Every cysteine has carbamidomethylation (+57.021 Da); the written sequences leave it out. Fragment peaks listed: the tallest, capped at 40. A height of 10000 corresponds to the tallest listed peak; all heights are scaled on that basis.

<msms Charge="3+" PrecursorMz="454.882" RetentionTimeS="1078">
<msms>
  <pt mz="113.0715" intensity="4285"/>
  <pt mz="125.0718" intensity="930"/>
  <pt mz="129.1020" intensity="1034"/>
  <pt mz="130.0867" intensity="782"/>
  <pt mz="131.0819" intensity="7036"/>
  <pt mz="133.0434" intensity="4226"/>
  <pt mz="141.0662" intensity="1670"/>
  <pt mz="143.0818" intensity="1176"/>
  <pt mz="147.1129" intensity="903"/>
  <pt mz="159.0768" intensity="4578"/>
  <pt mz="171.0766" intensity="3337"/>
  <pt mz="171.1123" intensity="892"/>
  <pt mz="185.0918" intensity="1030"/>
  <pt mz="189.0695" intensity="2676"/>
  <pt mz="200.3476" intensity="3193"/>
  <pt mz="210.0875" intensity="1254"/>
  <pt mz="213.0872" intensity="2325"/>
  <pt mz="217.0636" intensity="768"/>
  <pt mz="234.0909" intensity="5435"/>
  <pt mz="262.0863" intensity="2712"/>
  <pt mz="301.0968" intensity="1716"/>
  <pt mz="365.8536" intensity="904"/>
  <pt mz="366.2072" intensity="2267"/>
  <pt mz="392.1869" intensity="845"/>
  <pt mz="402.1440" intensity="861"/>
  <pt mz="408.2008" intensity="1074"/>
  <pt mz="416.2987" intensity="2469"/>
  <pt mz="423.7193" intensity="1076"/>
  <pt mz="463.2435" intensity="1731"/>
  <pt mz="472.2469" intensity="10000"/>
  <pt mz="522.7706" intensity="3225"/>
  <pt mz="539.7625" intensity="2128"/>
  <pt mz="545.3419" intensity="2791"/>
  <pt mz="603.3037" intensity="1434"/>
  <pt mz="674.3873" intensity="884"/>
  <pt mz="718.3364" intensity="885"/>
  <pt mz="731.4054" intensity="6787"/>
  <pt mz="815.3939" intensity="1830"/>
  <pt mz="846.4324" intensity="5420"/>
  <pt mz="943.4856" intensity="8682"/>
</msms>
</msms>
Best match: GTCTPDGEELRK, 99%
Bonds covered: 9 of 11; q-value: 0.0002; Taxon: Tenebrio molitor; Residues whose order the peaks leave open: G1-T2, L10-R11
Peak labels: 147.1129 y1, 416.2987 y3, 545.3419 y4, 674.3873 y5, 731.4054 y6, 366.2072 y6 2+, 846.4324 y7, 423.7193 y7 2+, 943.4856 y8, 472.2469 y8 2+, 522.7706 y9 2+, 159.0768 b2, 129.1020 y1-H2O, 130.0867 y1-NH3, 463.2435 y8-H2O 2+, 141.0662 b2-H2O, 301.0968 b3-H2O, 402.1440 b4-H2O, 131.0819 a2, 185.0918 internal-PD-CO, 213.0872 internal-PD, 234.0909 internal-TC-CO, 262.0863 internal-TC, 133.0434 imm. C(cam)

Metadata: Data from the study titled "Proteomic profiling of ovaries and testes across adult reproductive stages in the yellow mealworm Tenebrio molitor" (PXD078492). The sample was prepared from Tenebrio molitor. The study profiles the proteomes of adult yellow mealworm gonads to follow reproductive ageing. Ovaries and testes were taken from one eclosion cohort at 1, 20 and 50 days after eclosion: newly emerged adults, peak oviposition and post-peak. Sample conditions: material: ovary; time: 1 days post-eclosion. Digestion enzyme: trypsin. Spectra were acquired by HCD fragmentation; the instrument was Q Exactive HF.